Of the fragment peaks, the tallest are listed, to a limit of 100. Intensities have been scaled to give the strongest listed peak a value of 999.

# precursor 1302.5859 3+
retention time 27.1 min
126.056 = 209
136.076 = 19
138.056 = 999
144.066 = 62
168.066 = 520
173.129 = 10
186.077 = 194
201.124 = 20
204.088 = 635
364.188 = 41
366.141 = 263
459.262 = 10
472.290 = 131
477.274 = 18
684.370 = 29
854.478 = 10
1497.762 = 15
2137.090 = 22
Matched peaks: none made
Leading candidate: unidentified
Neutral mass: 3904.736 Da

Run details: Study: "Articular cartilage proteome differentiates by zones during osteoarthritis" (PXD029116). This sample is of Homo sapiens origin. Recorded for this sample: material: articular cartilage; extract: deep zone. The digesting enzyme was trypsin. The mass spectrometer used for acquisition was Q Exactive.